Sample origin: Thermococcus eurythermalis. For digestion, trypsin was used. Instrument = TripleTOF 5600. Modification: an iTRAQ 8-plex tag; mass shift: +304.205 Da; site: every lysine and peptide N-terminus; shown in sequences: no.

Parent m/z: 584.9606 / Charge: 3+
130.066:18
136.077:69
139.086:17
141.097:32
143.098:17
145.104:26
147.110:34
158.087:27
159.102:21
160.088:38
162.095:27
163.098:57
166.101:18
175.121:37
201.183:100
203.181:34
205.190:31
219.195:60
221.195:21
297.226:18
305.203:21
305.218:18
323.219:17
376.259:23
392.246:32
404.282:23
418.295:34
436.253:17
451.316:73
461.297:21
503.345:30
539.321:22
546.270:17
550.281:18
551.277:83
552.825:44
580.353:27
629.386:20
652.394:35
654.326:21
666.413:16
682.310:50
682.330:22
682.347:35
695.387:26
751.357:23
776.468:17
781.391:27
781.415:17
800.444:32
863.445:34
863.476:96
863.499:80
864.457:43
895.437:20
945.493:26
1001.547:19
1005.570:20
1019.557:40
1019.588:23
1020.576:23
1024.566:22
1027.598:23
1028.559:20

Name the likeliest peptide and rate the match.
1. MDMVNYDEK 99%

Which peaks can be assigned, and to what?
136.077 → Imm-Y
436.253 → b1
451.316 → y1
551.277 → b2
580.353 → y2
654.326 → a3
682.330 → b3
695.387 → y3
781.391 → b4
895.437 → b5

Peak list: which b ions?
b1, b2, b3, b4 and b5.

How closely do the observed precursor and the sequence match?
The deviation from the calculated m/z of 584.9634 is -4.8 ppm.

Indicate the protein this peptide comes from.
Elongation factor 1-alpha (tuf, A0A097QW59), residues 146 to 154.

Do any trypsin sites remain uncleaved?
None present.